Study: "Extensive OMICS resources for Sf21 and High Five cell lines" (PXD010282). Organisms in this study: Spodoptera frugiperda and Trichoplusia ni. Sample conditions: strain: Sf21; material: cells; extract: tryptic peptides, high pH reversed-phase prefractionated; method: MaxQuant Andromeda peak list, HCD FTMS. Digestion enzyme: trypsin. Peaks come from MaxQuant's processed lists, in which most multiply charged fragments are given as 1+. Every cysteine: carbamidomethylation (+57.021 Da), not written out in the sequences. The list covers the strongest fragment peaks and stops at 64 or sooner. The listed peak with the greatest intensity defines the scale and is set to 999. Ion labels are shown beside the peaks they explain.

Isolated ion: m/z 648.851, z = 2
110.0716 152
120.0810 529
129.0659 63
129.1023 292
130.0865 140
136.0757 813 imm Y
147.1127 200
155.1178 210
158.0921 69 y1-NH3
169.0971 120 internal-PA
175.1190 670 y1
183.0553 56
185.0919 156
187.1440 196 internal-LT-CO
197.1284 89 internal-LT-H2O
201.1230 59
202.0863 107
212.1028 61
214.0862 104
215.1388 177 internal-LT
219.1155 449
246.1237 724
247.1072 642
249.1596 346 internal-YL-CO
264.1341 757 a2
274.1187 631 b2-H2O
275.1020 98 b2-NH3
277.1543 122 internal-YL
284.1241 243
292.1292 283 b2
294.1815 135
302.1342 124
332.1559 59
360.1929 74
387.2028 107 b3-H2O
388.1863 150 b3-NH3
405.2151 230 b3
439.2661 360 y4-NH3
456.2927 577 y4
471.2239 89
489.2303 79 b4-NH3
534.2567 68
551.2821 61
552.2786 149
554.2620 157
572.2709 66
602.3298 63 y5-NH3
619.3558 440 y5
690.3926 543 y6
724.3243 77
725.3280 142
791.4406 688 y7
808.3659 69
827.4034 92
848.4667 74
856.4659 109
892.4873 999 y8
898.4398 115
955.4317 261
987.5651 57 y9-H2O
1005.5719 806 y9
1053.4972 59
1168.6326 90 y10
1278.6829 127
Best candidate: QYLTTAYPALR (99%)
PTMs: none
Monoisotopic mass: 1295.6874 Da
Intensity explained: 60%
Backbone bonds with an ion: 8 of 10
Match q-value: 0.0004
Measured neutral mass: 1295.687 Da